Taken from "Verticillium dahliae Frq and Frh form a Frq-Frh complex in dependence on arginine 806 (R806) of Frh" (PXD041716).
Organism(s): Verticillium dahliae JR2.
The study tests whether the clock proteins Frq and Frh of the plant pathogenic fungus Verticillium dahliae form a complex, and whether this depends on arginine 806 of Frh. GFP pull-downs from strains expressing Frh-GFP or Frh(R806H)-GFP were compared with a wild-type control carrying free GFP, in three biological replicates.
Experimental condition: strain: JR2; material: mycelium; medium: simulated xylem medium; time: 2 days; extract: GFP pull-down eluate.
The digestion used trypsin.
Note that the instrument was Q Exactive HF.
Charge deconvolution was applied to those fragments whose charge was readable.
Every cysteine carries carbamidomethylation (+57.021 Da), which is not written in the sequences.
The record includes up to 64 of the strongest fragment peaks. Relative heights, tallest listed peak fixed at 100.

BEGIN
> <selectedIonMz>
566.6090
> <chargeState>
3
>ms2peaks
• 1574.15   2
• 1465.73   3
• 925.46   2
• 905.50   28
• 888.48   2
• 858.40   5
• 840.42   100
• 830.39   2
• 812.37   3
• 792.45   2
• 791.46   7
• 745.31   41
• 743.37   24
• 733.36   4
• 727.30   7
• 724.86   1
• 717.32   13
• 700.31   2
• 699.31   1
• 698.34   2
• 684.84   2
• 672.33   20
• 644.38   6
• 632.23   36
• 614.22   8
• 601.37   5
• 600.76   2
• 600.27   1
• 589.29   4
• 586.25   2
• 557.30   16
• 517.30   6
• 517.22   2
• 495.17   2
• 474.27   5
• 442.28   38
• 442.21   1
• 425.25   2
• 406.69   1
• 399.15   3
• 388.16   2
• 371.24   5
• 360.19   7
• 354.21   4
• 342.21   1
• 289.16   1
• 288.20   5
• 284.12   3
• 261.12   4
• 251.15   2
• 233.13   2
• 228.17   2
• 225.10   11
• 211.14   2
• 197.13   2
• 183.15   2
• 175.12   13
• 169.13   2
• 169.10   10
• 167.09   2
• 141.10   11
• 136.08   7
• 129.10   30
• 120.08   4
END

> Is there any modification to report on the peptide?
Negative.

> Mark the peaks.
175.12: y1 | 371.24: y3 | 442.28: y4 | 557.30: y5 | 672.33: y6 | 743.37: y7 | 840.42: y8 | 225.10: b2 | 388.16: b3 | 632.23: b5 | 745.31: b6 | 858.40: b7 | 354.21: y3-NH3 | 425.25: y4-NH3 | 614.22: b5-H2O | 727.30: b6-H2O | 717.32: a6 | 141.10: internal PA-CO | 169.10: internal PA | 169.13: internal PV-CO | 183.15: internal IP-CO | 197.13: internal PV | 211.14: internal IP | 284.12: internal PAD | 399.15: internal PADD | 136.08: imm(Y)

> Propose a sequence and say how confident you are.
HSYEDIIPADDAPVR (prob. 0.99)

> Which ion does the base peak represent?
The annotation at m/z 840.42 is y8, which stands for the last 8 residues (PADDAPVR), charge 1+.

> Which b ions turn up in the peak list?
b2, b3, b5, b6 and b7.